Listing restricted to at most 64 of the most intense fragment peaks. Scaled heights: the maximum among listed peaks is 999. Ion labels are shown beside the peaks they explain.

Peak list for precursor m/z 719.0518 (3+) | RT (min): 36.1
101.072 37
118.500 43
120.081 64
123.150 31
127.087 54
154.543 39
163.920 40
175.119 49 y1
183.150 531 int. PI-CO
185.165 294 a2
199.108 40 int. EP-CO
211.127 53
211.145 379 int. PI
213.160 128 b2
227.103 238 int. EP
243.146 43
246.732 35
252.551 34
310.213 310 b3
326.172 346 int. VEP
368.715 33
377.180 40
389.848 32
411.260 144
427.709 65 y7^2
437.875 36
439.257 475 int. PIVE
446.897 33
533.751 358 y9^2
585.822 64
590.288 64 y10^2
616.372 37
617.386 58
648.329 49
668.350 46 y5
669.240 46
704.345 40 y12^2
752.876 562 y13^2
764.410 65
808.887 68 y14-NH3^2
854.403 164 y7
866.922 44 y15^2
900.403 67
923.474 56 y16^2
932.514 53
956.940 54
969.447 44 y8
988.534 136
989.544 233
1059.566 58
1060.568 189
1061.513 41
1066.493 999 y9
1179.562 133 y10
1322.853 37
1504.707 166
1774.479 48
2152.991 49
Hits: {"IVPIVEPEVLPDGEHNLER": "99%"}
PTMs: none
Molecular formula: C96H155N25O31
Monoisotopic mass: 2154.1321 Da
Intensity explained: 71%
Backbone bonds with an ion: 11 of 18
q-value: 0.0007
Precursor neutral mass: 2154.134 Da
Order taken from the database: I1-V2, V5-E6, E8-V9, G13-E14, H15-E18

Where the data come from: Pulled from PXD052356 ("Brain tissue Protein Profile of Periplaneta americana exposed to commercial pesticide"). Sample species: Periplaneta americana. Experimental condition: material: brain tissue; treatment: commercial pesticide (Laxman Rekha). Protein cleavage by trypsin. The mass spectrometer used was Q Exactive, with HCD as the fragmentation method.